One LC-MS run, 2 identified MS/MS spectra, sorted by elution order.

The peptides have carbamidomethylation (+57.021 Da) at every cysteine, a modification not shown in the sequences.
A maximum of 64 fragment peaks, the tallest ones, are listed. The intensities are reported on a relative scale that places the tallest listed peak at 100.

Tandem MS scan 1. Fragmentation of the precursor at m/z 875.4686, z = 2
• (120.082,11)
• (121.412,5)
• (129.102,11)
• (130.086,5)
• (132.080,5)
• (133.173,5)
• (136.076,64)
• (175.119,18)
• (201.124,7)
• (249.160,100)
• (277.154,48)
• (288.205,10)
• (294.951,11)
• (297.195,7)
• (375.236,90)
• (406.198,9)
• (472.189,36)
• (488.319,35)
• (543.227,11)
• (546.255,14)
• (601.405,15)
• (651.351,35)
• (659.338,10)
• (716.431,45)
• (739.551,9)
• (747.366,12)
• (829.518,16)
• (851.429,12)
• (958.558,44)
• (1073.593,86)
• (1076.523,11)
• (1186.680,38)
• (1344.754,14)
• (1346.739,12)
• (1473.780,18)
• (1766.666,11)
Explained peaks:
y1: 175.12
y2: 288.21
y3: 375.24
y4: 488.32
y5: 601.41
y6: 716.43
y7: 829.52
y8: 958.56
y9: 1073.59
y10: 1186.68
y12: 1344.75
y13: 1473.78
b2: 277.15
b3: 406.20
b5-H2O: 546.26
b6-H2O: 659.34
a2: 249.16
int IS: 201.12
Imm-Y: 136.08
Proposed peptide: YLEGTLDEIDIISLR - 0.99
Mods: none
Monoisotopic mass: 1748.9196 Da
Error: +1.7 ppm
Bonds covered: 12 of 14
Source protein: Kinesin-like protein KIF9 (KIF9, Q9HAQ2)
Taxon: Homo sapiens
Stretches of unproven order: Y1-L2, G4-T5

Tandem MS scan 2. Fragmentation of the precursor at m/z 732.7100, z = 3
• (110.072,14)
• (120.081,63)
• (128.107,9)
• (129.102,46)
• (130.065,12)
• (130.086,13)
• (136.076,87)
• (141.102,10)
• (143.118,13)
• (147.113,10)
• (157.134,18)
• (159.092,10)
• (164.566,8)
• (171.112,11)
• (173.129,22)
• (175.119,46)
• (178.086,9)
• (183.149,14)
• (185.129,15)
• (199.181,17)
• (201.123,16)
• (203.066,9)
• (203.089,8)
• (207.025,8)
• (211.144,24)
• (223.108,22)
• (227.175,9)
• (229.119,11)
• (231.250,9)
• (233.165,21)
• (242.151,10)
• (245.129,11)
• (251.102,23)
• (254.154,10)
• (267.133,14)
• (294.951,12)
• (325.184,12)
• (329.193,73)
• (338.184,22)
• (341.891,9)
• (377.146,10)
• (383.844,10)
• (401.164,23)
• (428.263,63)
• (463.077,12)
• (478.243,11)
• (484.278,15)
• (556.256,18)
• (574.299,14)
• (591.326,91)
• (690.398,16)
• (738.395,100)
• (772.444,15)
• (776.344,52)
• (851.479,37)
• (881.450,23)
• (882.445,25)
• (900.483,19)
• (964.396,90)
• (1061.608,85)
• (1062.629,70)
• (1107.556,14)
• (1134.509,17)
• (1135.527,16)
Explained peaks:
y1: 175.12
y3: 329.19
y4: 428.26
y5: 591.33
y6: 738.40
y7: 851.48
y9: 1061.61
b2: 251.10
y5-NH3: 574.30
a2: 223.11
int VA-CO: 143.12
int VA: 171.11
int PL-CO: 183.15
int LI-CO: 199.18
int SN(deam): 203.07
int PL: 211.14
int LI: 227.18
int THV: 338.18
Imm-H: 110.07
Imm-F: 120.08
Imm-Y: 136.08
Proposed peptide: YSN(deam)FDVATHVPLIFYVPGR - 0.85 / YSNFDVATHVPLIFYVPGR picked at isotope +1 - 0.05
The 1 Da shift has two readings: isotope or deamidation.
Mods: deamidation on N3
Monoisotopic mass: 2195.1051 Da
Error: +1.4 ppm
Bonds covered: 8 of 18
Source protein: Iduronate 2-sulfatase (IDS, P22304)
Taxon: Homo sapiens
Stretches of unproven order: Y1-S2, N3-V10, P11-L12, P17-G18

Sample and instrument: In terms of species, the sample is from Homo sapiens. Protein cleavage by trypsin. The fragments were produced by HCD.